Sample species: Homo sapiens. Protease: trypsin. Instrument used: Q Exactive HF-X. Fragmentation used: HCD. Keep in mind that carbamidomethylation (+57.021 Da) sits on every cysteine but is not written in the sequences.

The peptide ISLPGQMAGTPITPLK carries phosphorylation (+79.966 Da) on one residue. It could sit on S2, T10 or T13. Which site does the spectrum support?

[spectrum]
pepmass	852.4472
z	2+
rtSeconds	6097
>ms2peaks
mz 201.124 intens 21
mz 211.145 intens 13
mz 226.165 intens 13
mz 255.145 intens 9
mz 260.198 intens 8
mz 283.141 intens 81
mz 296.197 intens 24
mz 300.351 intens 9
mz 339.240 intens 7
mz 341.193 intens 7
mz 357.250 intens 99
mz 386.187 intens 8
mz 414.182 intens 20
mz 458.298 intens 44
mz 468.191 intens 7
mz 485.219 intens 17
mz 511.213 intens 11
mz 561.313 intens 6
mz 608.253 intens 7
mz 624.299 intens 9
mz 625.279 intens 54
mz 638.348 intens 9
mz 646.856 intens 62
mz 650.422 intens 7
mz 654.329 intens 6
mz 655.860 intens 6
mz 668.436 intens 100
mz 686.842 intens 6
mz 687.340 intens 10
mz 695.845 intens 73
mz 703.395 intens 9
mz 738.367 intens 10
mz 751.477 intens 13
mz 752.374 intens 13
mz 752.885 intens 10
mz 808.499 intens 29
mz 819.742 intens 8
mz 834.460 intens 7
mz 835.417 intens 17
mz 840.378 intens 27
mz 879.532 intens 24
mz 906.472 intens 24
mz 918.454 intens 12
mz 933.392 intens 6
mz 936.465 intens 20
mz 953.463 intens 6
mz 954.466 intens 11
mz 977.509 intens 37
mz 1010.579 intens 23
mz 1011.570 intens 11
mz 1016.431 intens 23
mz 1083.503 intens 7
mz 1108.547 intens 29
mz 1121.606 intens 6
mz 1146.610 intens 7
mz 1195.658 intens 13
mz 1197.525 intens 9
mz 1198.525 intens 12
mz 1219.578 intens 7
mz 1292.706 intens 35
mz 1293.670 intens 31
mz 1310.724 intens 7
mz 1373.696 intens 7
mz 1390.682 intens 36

The peptide is ISLPGQMAGT[Phospho]PITPLK; the site is T10. Take y4 at 458.298 and y6 at 668.436: this evidence fits T10 and not T13. T10, not S2, is consistent with y13++ at 695.845, y9 at 977.509 and y13 at 1390.682.

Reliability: secure, 99%
Identified fragments:
b2: 201.124
int. LP: 211.145
y2: 260.198
int. PGQ: 283.141
b3-H2O: 296.197
y3-H2O: 339.240
y3: 357.250
int. PGQM: 414.182
y4: 458.298
int. PGQMA: 485.219
y13-H3PO4++: 646.856
y6-H2O: 650.422
y6: 668.436
y13-H2O++: 686.842
y13-H2O++ isotope: 687.340
y13++: 695.845
y14-H3PO4++: 703.395
y7-H3PO4: 751.477
y8-H3PO4: 808.499
y9-H3PO4: 879.532
y8: 906.472
y9: 977.509
y10-H3PO4: 1010.579
y10: 1108.547
y12-H3PO4: 1195.658
y11-NH3: 1219.578
y13-H3PO4: 1292.706
y13: 1390.682